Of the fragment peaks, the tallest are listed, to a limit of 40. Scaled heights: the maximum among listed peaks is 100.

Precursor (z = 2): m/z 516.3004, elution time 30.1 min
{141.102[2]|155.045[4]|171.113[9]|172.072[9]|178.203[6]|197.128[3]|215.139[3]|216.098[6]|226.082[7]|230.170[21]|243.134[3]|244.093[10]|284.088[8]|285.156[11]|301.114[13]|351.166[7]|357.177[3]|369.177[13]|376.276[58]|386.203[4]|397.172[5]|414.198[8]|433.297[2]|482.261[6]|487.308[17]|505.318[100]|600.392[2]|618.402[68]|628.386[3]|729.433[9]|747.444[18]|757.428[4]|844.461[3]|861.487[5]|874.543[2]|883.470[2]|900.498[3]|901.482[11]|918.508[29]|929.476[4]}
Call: IGNELEK[TMT6plex]
ID confidence: 0.99
Chemical formula: C42[13C]4H79N10[15N]O15 | Theoretical neutral mass: 1030.5862 Da | Precursor mass error: +0.1 ppm | Bond coverage: 6 of 6 | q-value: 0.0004 | Protein: Tight junction protein 2 (Tjp2, Q9Z0U1) | Location: 630-636 | Neutral mass: 1030.586 Da | Residues the ladder does not order: none
Fragment matches:
- 171.113: b2
- 172.072: int(GN)
- 215.139: int(EL-CO)
- 216.098: int(NE-CO)
- 226.082: int(NE-H2O)
- 230.170: cleaved tag
- 243.134: int(EL)
- 244.093: int(NE)
- 285.156: b3
- 301.114: int(GNE)
- 357.177: int(NEL)
- 376.276: y1
- 386.203: a4
- 397.172: b4-NH3
- 414.198: b4
- 487.308: y2-H2O
- 505.318: y2
- 600.392: y3-H2O
- 618.402: y3
- 729.433: y4-H2O
- 747.444: y4
- 844.461: y5-NH3
- 861.487: y5
- 900.498: y6-H2O
- 901.482: y6-NH3
- 918.508: y6

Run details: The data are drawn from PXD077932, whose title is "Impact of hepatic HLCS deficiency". The specimen is from Mus musculus. Enzymatic digestion was performed using trypsin. Acquisition: HCD on Orbitrap Fusion Lumos.